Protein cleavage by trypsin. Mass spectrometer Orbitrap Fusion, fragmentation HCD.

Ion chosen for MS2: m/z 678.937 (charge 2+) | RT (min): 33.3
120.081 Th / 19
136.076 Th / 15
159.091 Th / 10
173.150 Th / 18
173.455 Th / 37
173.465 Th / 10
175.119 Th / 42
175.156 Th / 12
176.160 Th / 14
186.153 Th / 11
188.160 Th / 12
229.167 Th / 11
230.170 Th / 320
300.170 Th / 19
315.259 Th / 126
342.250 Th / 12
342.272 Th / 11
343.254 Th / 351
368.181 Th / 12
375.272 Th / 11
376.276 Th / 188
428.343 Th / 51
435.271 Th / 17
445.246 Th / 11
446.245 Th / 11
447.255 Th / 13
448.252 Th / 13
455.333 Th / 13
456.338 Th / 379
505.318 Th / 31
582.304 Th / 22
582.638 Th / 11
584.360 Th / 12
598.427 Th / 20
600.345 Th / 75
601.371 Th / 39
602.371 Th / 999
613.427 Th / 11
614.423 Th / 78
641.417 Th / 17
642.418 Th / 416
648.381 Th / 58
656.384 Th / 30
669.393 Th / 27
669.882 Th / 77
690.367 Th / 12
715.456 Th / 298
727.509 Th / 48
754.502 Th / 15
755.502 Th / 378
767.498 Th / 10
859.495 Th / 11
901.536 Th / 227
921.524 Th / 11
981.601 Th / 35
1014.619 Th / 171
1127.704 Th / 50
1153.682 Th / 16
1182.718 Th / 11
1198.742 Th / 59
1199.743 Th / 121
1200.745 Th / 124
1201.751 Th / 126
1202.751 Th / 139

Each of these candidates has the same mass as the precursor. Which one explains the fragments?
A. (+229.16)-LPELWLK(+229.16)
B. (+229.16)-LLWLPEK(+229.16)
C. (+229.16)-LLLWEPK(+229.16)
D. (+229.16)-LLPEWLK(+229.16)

(B)
b and y ions with a match: 4 for A, 11 for B, 8 for C and 6 for D.

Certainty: almost certain
Assigned peaks:
  376.276 y1
  505.318 y2
  602.371 y3
  715.456 y4
  901.536 y5
  1014.619 y6
  343.254 b1
  456.338 b2
  642.418 b3
  755.502 b4
  981.601 b6
  584.360 y3-H2O
  315.259 a1
  428.343 a2
  614.423 a3
  727.509 a4
  300.170 int LW
  159.091 W immonium
  230.170 whole tag